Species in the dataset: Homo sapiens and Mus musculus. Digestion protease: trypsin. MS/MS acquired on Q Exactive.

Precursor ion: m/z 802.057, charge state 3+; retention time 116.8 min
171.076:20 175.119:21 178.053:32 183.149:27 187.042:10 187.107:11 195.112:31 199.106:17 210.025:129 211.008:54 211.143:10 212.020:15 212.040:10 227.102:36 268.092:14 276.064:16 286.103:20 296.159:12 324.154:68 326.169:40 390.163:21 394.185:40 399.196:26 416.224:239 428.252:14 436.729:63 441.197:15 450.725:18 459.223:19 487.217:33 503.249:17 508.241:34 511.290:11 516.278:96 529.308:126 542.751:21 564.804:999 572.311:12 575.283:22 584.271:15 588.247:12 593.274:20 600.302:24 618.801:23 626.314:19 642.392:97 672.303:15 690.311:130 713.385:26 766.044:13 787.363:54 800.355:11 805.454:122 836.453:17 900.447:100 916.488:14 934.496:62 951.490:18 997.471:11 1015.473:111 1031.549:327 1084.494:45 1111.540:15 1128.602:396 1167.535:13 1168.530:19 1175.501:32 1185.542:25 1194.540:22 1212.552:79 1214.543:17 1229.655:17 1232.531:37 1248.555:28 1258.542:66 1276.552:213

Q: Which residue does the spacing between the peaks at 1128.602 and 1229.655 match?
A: The distance between the peaks is 101.053, which fits the residue mass of threonine (T), 101.048.

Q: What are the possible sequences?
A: KGLEM[+15.9949]DPIDC[+57.0215]TPPEYILPGSR
ID confidence: 99%
Alternative assignments: n/a

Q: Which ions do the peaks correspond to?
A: 564.804 -> y10++, 1128.602 -> y10, 1031.549 -> y9, 416.224 -> y4, 1276.552 -> b11, 690.311 -> b6, 529.308 -> y5, 805.454 -> y7, 1015.473 -> b9, 900.447 -> b8, 642.392 -> y6, 516.278 -> y9++, 1212.552 -> b11-CH4SO, 324.154 -> int PPE, 1258.542 -> b11-H2O, 934.496 -> y8, 787.363 -> b7, 326.169 -> int DPI, 394.185 -> b7++, 227.102 -> int PE, 508.241 -> b9++, 487.217 -> int PPEY, 1175.501 -> b10, 195.112 -> int PP, 1248.555 -> a11, 183.149 -> int PI-CO, 399.196 -> y4-NH3, 713.385 -> int PPEYIL, 600.302 -> int PPEYI, 575.283 -> b5, 390.163 -> int PEY, 175.119 -> y1, 626.314 -> b6-CH4SO, 450.725 -> b8++, 836.453 -> b8-CH4SO, 199.106 -> int TP, 1229.655 -> y11, 503.249 -> int PEYI, 276.064 -> int DC[+57.0215], 672.303 -> b6-H2O, 441.197 -> int DPID, 916.488 -> y8-H2O, 428.252 -> b4, 296.159 -> int TPP, 997.471 -> b9-H2O, 511.290 -> b5-CH4SO, 800.355 -> b14++, 211.143 -> int PI

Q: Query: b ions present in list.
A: b4, b5, b6, b7, b8, b9, b10, b11 and b14.